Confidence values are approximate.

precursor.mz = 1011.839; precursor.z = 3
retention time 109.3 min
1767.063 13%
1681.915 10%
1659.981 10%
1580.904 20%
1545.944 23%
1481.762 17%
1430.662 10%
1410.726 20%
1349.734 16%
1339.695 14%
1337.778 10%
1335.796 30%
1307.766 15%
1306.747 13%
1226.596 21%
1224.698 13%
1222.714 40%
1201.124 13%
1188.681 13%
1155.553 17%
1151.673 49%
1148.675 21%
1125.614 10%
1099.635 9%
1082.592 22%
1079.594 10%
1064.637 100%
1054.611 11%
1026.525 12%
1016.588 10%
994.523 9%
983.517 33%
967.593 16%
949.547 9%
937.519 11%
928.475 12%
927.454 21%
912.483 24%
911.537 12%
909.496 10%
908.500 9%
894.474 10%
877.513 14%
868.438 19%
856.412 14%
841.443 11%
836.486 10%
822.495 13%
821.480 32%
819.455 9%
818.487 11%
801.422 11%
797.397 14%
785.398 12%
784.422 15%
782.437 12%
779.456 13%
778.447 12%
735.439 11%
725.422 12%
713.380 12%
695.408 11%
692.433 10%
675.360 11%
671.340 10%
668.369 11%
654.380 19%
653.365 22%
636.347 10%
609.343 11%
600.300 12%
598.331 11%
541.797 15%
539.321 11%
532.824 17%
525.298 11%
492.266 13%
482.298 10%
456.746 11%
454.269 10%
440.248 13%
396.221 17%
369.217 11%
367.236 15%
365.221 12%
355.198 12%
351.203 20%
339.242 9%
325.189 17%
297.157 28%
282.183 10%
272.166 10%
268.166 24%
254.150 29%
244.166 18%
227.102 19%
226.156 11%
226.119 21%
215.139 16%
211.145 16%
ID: SSTPEMPAVSAFFSLAALAEVAAMENVHR
Confidence: fairly confident, 90%
Formula: C133H209N35O42S2
Identified fragments: 525.298 is y4+, 856.412 is y7+, 927.454 is y8+, 1026.525 is y9+, 1155.553 is y10+, 1226.596 is y11+, 1339.695 is y12+, 1410.726 is y13+, 1481.762 is y14+, 841.443 is y16++, 1201.124 is y23++

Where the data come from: The sample is from Homo sapiens. Digestion of the proteins employed trypsin. Instrument: Q Exactive HF (fragmentation by HCD).